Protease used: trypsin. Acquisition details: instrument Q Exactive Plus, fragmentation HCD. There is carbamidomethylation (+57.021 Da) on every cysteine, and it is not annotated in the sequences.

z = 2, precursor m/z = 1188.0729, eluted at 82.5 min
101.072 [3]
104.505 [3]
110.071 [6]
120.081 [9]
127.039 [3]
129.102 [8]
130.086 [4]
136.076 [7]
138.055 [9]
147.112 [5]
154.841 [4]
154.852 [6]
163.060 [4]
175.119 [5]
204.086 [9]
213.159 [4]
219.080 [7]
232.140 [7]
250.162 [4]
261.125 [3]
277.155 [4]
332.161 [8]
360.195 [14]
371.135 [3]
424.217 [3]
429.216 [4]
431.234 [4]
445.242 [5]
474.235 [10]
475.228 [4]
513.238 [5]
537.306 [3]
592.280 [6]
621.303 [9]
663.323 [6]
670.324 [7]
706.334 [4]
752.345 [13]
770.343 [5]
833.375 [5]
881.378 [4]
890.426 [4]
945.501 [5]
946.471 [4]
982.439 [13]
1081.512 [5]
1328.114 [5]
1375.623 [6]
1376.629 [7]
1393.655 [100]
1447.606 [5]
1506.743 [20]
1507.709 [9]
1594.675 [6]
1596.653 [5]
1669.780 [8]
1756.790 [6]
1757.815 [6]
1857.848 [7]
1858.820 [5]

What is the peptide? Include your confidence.
1. VLM(ox)ASTSYLPSQVTEMFNQGR: very high, 99%

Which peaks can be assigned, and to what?
101.072 imm(Q) | 120.081 imm(F) | 136.076 imm(Y) | 175.119 y1 | 213.159 b2 | 219.080 M(ox)A internal | 232.140 y2 | 261.125 LM(ox) internal | 277.155 YL internal | 332.161 LM(ox)A internal | 360.195 b3 | 431.234 b4 | 474.235 y4 | 621.303 y5 | 706.334 b7 | 752.345 y6 | 881.378 y7 | 982.439 y8 | 1081.512 y9 | 1375.623 y12-H2O | 1376.629 y12-NH3 | 1393.655 y12 | 1506.743 y13 | 1669.780 y14 | 1857.848 y16

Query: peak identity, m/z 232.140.
m/z 232.140 represents y2, namely the last 2 residues (GR), charge 1+.

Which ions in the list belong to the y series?
y1, y2, y4, y5, y6, y7, y8, y9, y12, y13, y14 and y16.